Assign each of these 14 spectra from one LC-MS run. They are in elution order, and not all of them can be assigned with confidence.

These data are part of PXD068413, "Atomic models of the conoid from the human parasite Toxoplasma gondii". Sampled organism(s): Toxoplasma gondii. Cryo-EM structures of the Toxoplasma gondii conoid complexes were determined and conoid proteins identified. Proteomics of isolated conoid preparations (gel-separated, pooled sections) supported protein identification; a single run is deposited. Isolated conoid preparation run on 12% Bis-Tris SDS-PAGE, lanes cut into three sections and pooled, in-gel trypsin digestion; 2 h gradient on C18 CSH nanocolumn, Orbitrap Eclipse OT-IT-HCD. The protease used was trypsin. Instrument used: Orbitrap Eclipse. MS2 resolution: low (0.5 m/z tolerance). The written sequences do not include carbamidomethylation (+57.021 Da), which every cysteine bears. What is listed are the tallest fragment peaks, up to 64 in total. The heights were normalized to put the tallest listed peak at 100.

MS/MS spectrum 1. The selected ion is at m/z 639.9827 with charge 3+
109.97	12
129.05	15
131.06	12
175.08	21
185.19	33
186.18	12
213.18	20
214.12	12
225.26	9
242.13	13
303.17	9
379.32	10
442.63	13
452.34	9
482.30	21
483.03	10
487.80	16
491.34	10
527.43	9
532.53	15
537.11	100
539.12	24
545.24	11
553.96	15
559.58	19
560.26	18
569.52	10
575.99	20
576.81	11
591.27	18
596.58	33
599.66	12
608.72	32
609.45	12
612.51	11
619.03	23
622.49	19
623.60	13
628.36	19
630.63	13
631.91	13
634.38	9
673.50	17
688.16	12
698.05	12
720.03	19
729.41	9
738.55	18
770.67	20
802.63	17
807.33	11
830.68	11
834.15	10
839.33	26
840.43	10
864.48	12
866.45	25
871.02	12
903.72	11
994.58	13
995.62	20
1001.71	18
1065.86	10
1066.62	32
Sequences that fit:
#1 LQHTTSM[Oxidation]EATEKELQR - 99%
Fragment annotation:
imm. H 109.97
y1 175.08
b2 242.13
y2 303.17
b3 379.32
y7^2 or a4 452.34
y8^2 487.80
y4-18 527.43
y4 545.24
y15-18^3 596.58
prec-18^3 634.38
y5 673.50
y12^2 720.03
y13^2 770.67
y6 802.63
y14^2 839.33
y7 903.72

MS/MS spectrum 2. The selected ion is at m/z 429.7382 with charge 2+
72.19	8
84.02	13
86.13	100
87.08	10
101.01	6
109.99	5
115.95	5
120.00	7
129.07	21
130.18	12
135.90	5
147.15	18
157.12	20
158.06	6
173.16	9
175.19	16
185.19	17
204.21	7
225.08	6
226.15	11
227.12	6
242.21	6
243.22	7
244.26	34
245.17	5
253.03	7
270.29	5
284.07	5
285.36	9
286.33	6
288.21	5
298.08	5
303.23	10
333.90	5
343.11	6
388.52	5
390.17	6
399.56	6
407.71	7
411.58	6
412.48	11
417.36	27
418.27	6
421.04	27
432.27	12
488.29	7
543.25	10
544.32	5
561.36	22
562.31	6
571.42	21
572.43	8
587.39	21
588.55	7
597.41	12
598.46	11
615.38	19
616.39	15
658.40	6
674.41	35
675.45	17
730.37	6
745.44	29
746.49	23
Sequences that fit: no confident match

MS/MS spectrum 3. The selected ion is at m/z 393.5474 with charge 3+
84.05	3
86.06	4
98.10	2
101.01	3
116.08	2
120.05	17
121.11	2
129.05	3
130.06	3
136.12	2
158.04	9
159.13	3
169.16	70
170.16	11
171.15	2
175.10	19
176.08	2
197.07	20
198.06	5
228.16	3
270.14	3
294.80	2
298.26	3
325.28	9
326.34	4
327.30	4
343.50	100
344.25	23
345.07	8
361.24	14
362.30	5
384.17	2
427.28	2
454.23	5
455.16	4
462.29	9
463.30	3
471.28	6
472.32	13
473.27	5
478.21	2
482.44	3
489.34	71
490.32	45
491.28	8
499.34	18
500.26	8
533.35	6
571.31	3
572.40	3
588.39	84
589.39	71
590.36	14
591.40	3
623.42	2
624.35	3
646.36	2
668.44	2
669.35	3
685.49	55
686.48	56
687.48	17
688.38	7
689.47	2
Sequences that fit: none found

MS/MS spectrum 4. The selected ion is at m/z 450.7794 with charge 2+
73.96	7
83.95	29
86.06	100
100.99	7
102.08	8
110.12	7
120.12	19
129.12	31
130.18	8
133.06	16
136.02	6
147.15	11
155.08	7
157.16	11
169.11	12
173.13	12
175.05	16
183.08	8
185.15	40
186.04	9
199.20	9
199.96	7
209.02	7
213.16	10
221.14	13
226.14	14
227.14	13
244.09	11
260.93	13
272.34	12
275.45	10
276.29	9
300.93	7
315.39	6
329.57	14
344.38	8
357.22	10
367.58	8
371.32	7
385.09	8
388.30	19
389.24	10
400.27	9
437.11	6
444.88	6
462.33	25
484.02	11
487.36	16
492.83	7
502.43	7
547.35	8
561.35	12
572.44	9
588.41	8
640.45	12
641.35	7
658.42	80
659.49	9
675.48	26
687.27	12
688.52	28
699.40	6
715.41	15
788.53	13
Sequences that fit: not identified

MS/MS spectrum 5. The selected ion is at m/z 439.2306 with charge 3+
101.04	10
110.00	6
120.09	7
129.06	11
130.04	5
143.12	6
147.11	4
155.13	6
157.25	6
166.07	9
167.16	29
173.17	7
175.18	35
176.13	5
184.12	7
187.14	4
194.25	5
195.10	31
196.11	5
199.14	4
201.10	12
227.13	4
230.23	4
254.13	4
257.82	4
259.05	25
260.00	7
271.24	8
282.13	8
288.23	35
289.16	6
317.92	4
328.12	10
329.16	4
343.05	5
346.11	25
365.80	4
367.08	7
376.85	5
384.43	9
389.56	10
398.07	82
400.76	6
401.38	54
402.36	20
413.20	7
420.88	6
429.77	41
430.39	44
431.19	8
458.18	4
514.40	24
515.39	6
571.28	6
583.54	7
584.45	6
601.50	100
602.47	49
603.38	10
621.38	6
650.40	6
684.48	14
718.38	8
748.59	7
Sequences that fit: no reliable match

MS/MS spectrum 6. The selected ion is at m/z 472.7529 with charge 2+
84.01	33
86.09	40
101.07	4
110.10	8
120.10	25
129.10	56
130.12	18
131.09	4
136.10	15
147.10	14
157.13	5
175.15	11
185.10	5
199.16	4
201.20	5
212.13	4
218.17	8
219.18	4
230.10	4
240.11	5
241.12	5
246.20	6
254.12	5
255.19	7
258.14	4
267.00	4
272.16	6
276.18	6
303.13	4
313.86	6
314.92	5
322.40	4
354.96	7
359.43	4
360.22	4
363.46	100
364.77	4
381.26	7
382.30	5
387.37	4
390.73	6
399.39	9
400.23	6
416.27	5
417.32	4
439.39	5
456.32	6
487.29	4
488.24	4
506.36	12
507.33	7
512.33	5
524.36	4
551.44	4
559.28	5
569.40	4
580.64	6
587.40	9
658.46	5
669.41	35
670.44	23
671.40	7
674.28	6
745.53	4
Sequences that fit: no reliable match

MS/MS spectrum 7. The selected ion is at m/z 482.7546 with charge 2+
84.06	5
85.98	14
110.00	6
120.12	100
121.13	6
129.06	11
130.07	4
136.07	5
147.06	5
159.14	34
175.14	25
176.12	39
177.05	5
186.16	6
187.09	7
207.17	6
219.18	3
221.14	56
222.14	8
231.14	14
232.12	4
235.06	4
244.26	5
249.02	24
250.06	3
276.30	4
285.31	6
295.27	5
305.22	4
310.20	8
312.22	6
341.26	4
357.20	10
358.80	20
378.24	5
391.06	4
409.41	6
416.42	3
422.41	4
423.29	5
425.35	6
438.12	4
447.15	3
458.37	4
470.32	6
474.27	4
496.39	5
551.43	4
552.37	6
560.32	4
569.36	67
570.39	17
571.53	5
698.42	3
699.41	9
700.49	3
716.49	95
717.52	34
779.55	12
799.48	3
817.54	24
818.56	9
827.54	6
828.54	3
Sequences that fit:
#1 FTFSGLHR - 90%
Fragment annotation:
imm. L/I 85.98
y1 175.14
a2 221.14
b2-18 231.14
b2 249.02
y2-17 295.27
y2 312.22
y6^2 358.80
b3-18 378.24
y3 425.35
y5-18 551.43
y5-17 552.37
y5 569.36
y5 iso1 570.39
y6-18 698.42
y6-17 699.41
y6-17 iso1 700.49
y6 716.49
y6 iso1 717.52
y7-18 799.48
y7 817.54
y7 iso1 818.56

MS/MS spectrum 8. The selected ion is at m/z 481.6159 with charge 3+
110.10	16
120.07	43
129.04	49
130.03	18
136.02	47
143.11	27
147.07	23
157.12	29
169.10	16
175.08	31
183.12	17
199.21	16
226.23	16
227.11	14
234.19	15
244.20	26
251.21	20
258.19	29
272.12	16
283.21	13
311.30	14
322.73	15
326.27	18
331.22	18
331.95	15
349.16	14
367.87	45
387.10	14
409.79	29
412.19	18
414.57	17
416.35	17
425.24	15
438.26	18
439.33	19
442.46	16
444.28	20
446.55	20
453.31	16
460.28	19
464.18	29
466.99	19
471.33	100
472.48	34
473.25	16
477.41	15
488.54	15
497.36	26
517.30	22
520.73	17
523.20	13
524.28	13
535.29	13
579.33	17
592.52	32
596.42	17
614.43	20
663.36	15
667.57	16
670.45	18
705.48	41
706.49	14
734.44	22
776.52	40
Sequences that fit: not identified

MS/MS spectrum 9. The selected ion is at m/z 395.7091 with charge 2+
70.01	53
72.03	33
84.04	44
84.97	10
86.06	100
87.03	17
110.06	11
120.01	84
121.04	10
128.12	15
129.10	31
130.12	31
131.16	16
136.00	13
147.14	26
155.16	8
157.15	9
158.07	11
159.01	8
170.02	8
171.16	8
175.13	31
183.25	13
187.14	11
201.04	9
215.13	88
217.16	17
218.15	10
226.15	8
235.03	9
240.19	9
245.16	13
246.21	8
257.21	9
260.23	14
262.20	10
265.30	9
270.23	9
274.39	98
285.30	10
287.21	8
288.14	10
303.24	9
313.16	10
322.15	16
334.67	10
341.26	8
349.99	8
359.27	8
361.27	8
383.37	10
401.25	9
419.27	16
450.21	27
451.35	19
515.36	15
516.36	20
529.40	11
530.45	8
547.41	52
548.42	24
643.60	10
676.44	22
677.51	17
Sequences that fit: not identified

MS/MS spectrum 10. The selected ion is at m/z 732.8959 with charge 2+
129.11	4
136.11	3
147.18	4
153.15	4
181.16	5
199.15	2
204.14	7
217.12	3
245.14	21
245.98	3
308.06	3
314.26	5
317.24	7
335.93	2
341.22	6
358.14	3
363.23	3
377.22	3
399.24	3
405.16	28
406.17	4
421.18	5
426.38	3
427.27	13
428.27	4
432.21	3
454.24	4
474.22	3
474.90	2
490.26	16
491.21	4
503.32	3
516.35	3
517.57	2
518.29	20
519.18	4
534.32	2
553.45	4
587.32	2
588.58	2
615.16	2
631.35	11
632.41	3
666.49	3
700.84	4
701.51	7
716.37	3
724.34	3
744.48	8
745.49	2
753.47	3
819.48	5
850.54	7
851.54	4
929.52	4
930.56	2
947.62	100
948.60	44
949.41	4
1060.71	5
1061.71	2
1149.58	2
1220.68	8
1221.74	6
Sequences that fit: unknown

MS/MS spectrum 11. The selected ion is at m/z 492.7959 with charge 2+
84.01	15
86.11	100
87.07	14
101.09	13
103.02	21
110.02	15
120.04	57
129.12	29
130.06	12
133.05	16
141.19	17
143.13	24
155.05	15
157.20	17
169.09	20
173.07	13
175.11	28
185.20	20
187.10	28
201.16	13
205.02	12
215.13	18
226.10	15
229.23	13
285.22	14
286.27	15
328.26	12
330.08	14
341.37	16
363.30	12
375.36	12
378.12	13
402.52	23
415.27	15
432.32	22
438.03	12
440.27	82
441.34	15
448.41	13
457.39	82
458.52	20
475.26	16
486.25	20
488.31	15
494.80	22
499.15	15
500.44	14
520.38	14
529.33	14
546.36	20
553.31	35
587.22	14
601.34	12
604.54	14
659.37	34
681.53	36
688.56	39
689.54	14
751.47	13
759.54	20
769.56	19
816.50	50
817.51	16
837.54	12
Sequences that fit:
#1 APGASLLSLR - 99%
Fragment annotation:
imm. L/I 86.11
a2 141.19
b2 169.09
y1 175.11
b3 226.10
y3 375.36
y9^2 457.39
y4 488.31
y5 601.34
y6 688.56
y6 iso1 689.54
y7 759.54
y8 816.50
y8 iso1 817.51

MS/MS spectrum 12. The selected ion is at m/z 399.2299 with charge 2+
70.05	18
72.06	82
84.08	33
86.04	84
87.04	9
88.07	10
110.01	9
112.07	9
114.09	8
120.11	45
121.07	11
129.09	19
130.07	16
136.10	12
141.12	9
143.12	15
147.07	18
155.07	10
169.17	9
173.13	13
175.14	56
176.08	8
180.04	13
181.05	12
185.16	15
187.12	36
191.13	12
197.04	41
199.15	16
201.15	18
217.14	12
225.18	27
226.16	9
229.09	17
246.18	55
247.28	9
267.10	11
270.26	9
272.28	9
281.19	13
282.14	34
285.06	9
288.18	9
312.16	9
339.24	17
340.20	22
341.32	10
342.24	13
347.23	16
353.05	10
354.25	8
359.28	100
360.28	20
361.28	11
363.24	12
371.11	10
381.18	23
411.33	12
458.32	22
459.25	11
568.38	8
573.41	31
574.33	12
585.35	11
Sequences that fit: no peptide assigned

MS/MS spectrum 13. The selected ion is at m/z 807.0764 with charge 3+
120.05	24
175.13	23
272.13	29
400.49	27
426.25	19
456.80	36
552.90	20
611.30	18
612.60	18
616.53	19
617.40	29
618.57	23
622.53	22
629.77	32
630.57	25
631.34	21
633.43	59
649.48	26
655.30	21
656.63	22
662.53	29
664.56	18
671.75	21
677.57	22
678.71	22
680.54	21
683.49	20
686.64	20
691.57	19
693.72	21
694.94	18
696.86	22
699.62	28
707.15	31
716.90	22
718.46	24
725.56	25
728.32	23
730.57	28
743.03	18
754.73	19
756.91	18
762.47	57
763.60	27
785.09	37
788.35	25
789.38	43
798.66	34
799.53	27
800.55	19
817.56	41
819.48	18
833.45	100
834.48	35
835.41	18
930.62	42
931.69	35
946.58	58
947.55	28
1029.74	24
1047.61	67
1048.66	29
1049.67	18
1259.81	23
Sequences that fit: unassigned

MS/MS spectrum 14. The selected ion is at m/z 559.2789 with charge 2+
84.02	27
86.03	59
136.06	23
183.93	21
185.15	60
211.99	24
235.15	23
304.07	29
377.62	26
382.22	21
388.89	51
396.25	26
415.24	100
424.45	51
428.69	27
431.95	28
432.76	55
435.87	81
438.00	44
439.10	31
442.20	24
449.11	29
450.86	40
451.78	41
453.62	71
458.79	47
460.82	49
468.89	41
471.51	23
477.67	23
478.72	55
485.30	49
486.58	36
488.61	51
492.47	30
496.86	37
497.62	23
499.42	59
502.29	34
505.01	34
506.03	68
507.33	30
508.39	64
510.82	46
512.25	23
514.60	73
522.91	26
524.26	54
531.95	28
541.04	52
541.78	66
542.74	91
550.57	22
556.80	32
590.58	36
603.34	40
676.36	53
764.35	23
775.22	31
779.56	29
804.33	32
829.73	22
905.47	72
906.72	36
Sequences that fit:
#1 VLTQDEQER - 40%
Fragment annotation:
imm. L/I 86.03
a2 185.15
y2 304.07
b4 442.20
prec-18^2 550.57
y5 676.36
y6 804.33
y7 905.47